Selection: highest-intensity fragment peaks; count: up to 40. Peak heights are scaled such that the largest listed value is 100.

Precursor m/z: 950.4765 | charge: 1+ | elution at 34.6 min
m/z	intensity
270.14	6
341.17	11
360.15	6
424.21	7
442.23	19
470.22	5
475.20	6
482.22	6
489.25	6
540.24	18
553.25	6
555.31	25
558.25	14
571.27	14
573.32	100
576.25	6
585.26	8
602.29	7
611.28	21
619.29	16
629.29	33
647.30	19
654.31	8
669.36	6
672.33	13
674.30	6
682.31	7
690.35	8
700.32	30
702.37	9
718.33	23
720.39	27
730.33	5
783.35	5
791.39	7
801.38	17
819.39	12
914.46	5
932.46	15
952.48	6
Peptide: ETFPTAATL
Chance of being right: 0.99
Formula: C43H67N9O15
Theoretical neutral mass: 949.4757 Da
Cleavages seen: 7 of 8
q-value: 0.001
From protein: Transcription factor E4F1 (E4F1, Q66K89)
Observed mass: 949.469 Da
Matched peaks: y6+ (573.32), b6-H2O+ (629.29), b7-H2O+ (700.32), y7+ (720.39), y6-H2O+ (555.31), b7+ (718.33), int(PTAAT) (442.23), b6+ (647.30), b8-H2O+ (801.38), parent-H2O+ (932.46), b5-H2O+ (558.25), b8+ (819.39), int(PTAA) (341.17), y7-H2O+ (702.37), a7+ (690.35), a8+ (791.39), int(PTA) (270.14), b4+ (475.20), b5+ (576.25)

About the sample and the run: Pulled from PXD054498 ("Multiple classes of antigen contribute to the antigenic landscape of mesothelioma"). The analysed material came from Homo sapiens. Experimental condition: material: pleural effusion cells; clinical group: epithelioid malignant pleural mesothelioma; extract: HLA class I peptides (W6/32 immunoprecipitation). The samples were not digested with a protease. The instrument used was Bruker Daltonics timsTOF series.